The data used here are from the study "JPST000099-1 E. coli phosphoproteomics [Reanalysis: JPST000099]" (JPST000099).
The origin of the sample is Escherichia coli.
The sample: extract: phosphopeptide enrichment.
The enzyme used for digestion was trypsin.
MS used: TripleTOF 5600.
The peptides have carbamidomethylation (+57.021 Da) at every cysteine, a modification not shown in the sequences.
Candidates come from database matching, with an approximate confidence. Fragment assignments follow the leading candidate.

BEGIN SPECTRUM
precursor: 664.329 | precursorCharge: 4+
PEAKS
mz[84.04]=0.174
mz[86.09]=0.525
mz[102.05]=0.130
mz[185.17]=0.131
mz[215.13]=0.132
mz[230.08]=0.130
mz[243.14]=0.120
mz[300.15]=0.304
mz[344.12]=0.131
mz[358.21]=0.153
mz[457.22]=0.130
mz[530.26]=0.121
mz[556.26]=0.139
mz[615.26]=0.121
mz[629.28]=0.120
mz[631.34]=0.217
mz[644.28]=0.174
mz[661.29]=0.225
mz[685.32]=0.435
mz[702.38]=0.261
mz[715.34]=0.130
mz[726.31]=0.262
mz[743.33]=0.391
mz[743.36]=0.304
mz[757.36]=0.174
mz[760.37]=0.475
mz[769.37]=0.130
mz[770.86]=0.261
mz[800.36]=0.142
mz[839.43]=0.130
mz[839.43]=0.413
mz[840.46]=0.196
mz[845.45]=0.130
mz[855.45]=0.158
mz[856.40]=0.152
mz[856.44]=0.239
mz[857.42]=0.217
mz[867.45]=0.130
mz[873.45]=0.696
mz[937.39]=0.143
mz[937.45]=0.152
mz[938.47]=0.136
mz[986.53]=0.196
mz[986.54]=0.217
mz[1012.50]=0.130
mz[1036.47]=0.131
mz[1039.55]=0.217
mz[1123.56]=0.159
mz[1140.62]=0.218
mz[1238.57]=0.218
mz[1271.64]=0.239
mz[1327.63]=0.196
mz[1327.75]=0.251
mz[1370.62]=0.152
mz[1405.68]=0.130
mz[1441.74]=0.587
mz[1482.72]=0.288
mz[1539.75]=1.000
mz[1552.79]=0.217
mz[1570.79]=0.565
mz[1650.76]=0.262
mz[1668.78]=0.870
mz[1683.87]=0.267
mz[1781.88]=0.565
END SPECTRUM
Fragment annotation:
ion	m/z
a2+	185.17
int. ND	230.08
y3-H3PO4+	358.21
y12+++	457.22
y6-H3PO4+	631.34
y12++	685.32
y7-H3PO4+	702.38
b7-NH3+	743.33
b7+	760.37
y7+	800.36
y8-H3PO4+	839.43
b8-H2O+	855.45
b8-NH3+	856.44
b8+	873.45
b9+	986.53
y9+	1036.47
y10-H3PO4+	1039.55
y11-H3PO4+	1140.62
y11+	1238.57
y12-H3PO4+	1271.64
y14-H3PO4+	1441.74
y13+	1482.72
y14+	1539.75
y15-H3PO4+	1570.79
y15-H2O+	1650.76
y15+	1668.78
y16-H3PO4+	1683.87
y16+	1781.88
Putative IDs:
1) VINDNFGIIEGLMTTVHATTAT(ph)QK	0.90
2) VINDNFGIIEGLMTTVHATT(ph)ATQK	0.05
PTMs: phosphorylation on T22 | Calculated mass: 2653.2823 Da | Matched intensity: 60% | Bond coverage: 9 of 23 | Protein: Glyceraldehyde-3-phosphate dehydrogenase A (gapA, P0A9B4) | Observed mass: 2653.287 Da | Order not shown by the fragments: V1-G7, V16-H17, A18-K24